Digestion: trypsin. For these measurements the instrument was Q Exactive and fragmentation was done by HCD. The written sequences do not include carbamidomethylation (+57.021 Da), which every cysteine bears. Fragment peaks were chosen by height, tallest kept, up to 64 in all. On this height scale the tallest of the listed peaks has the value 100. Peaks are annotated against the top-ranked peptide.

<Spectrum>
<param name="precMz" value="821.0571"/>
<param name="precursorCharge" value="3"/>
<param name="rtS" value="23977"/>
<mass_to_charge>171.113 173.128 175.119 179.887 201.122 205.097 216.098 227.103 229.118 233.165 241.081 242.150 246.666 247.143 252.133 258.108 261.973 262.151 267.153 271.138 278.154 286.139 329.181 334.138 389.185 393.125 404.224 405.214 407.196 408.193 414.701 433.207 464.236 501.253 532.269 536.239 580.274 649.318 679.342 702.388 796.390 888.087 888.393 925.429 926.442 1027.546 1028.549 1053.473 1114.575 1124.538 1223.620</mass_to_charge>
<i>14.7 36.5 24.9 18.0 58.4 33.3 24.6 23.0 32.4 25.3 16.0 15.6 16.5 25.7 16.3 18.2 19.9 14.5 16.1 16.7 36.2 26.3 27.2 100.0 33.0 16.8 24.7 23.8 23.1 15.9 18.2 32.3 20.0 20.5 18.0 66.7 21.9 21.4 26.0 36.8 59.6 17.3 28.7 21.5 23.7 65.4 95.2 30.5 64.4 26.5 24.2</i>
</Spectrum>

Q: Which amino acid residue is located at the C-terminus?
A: Lysine, K.

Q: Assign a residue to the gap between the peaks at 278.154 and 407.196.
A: Observed difference: 129.042. Matching residue: glutamate (E). Residue mass: 129.043.

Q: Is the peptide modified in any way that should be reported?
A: No.

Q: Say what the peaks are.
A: 278.154 y2 +MK, 407.196 y3 +E, 536.239 y4 +E, 649.318 y5 +L, 796.390 y6 +F, 925.429 y7 +E, 1053.473 y8 +Q, 1124.538 y9 +A, 205.097 b2 +FG, 334.138 b3 +E, 433.207 b4 +V, 580.274 b5 +F, 679.342 b6 +V, 389.185 y3-H2O, 405.214 a4, 286.139 int. GEV, 329.181 int. SLQ

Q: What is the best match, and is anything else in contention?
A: FGEVFVSLQSNEAQEFLEEMK, 0.99

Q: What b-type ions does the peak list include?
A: b2, b3, b4, b5 and b6.

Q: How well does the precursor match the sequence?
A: The calculated value is m/z 821.0579, and the resulting error is -1.0 ppm.